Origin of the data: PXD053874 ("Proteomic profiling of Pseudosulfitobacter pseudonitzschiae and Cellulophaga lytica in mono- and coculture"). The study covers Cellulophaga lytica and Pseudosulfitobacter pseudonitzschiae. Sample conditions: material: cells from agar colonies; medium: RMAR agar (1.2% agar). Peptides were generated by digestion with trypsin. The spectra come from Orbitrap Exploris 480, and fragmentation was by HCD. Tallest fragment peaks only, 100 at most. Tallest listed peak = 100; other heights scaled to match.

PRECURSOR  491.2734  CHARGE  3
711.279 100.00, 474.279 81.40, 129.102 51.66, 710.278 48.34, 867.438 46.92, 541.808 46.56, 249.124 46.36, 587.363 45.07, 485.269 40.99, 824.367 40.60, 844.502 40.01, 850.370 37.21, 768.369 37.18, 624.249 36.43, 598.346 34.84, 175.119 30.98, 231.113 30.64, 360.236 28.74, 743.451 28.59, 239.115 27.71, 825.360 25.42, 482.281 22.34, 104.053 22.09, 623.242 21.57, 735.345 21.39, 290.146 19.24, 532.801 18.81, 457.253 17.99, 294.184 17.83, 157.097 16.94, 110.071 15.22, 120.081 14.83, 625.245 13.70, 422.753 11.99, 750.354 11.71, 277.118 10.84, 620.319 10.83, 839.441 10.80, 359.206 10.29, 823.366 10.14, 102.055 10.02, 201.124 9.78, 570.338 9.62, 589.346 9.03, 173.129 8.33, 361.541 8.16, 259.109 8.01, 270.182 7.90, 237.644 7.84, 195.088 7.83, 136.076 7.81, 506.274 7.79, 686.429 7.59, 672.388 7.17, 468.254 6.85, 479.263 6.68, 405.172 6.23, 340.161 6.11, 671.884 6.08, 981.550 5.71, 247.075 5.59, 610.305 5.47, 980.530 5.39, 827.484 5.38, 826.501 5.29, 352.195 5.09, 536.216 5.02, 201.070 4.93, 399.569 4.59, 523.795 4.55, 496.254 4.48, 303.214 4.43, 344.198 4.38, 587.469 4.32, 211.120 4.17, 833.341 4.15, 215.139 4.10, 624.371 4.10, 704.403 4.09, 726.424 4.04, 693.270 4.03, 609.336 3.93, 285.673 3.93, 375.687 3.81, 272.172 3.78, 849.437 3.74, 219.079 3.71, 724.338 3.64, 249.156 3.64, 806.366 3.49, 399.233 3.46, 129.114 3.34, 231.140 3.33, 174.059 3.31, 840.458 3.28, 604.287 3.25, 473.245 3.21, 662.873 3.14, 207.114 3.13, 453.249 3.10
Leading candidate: EFITHTGVLNGKR (99%)
Modifications: none | Monoisotopic mass: 1470.7943 Da | Error: +2.8 ppm | Bonds covered: 12 of 12 | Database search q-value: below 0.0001 | Taxon: Cellulophaga lytica | Observed mass: 1470.798 Da
Ion assignments:
- 102.055: a1
- 110.071: imm. H
- 120.081: imm. F
- 129.114: imm. R
- 175.119: y1
- 211.120: int(TH-CO)
- 215.139: int(IT)
- 237.644: y4++
- 239.115: int(TH)
- 249.124: a2
- 259.109: b2-H2O
- 277.118: b2
- 285.673: y5-NH3++
- 294.184: y5++
- 303.214: y2
- 340.161: int(THT)
- 352.195: int(ITH)
- 360.236: y3
- 361.541: y10+++
- 399.233: y11+++
- 399.569: y11+++ 13C
- 422.753: y8++
- 453.249: int(ITHT)
- 457.253: y4-NH3
- 473.245: b4-H2O
- 474.279: y4
- 482.281: y9-H2O++
- 485.269: precursor-H2O+++
- 532.801: y10-H2O++
- 541.808: y10++
- 570.338: y5-NH3
- 587.363: y5
- 589.346: y11-H2O++
- 598.346: y11++
- 610.305: b5-H2O
- 662.873: y12-H2O++
- 671.884: y12++
- 672.388: y12++ 13C
- 686.429: y6
- 726.424: y7-NH3
- 743.451: y7
- 768.369: b7-H2O
- 826.501: y8-H2O
- 827.484: y8-NH3
- 844.502: y8
- 867.438: b8-H2O
- 980.530: b9-H2O
- 981.550: y9
Looks chimeric with: GVISSMDDR/2 at m/z 490.23, with b2 157.097, b3 270.182, y2 290.146, y3 405.172, y4 536.216, y5 623.242, y6 710.278, y7 823.366